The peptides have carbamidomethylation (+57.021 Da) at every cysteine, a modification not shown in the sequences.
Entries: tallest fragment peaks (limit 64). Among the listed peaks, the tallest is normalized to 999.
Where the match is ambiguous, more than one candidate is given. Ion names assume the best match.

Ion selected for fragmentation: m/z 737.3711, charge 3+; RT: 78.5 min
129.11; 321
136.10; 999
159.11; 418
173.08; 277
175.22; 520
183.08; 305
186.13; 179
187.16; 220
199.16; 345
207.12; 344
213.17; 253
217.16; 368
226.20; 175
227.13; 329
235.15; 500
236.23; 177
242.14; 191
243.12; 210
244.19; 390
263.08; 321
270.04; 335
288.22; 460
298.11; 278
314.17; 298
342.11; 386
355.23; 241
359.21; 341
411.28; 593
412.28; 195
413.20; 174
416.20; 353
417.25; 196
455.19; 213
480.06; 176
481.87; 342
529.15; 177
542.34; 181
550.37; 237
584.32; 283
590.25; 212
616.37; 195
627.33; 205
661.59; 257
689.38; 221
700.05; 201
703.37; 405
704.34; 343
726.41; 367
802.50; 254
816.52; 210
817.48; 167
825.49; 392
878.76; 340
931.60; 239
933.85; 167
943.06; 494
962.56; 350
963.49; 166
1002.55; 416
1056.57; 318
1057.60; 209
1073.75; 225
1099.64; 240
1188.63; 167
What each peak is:
  159.11 Imm-W
  175.22 y1
  298.11 a3
  314.17 y5²⁺
  411.28 y3
  412.28 y3 isotope
  455.19 b4
  481.87 y8²⁺
  550.37 y9²⁺
  627.33 y5
  661.59 y16³⁺
  700.05 y11²⁺
  726.41 y6
  825.49 y7
  878.76 y14²⁺
  943.06 y15²⁺
  962.56 y8
  963.49 y8 isotope
  1099.64 y9
Proposed peptide: LDPEDLEWLHHVVTDHVR - 99%
Chemical formula: C99H148N28O30 | Theoretical neutral mass: 2209.0916 Da | Error: -0.1 ppm | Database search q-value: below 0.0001 | Protein match: Ferredoxin-dependent glutamate synthase 1 (MSMEG_3225, A0QXA1) | Location: 1445-1462 | Residues whose order the peaks leave open: L1-D2, D5-E7, W8-L9, T14-D15, H16-V17

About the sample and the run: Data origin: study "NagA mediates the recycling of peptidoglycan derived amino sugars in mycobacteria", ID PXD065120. In terms of species, the sample is from Mycolicibacterium smegmatis. Cells grown in 7H9 to OD600 0.8, lysed by lysozyme, bead-beating and sonication; proteins run briefly on SDS-PAGE, in-gel trypsin digestion; nanoLC on Orbitrap Fusion, HCD, label-free. Sample conditions: material: whole cells; medium: Middlebrook 7H9; time: mid-exponential phase (OD600 0.8); genotype: wild type. The protease here was trypsin. Which instrument? Orbitrap Fusion. Expect fragment mass errors of up to 0.5 m/z.